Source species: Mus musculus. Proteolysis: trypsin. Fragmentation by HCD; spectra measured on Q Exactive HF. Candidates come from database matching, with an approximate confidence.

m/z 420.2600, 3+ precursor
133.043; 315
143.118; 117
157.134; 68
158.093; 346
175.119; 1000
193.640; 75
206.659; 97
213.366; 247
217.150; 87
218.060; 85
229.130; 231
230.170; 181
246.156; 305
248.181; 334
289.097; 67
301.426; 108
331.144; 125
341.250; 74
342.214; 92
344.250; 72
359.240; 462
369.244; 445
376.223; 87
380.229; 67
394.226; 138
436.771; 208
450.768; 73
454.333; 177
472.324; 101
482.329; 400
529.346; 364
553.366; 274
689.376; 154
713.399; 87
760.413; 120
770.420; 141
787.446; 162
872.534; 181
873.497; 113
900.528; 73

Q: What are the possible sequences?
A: [TMT6plex]-RLAC[Carbamidomethyl]GIIAR - almost certain, 99%

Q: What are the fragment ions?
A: imm(C(cam)) at 133.04, y1-NH3 at 158.09, y1 at 175.12, b1²⁺ at 193.64, C[Carbamidomethyl]G internal at 218.06, y2-NH3 at 229.13, whole tag at 230.17, y2 at 246.16, AC[Carbamidomethyl]G internal at 289.10, C[Carbamidomethyl]GI internal at 331.14, y3-NH3 at 342.21, y3 at 359.24, b5²⁺ at 394.23, b6²⁺ at 450.77, y4 at 472.32, b2-NH3 at 482.33, y5 at 529.35, b3-NH3 at 553.37, y6 at 689.38, b4-NH3 at 713.40, y7 at 760.41, b5-NH3 at 770.42, b5 at 787.45, a6 at 872.53, y8 at 873.50, b6 at 900.53

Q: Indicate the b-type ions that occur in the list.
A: b1, b5 and b6.

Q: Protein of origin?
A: Copper chaperone for superoxide dismutase (Ccs, Q9WU84), residues 224 to 232.

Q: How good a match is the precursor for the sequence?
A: Theory gives m/z 420.2587; the error is then +3.1 ppm.

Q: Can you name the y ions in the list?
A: y1, y2, y3, y4, y5, y6, y7 and y8.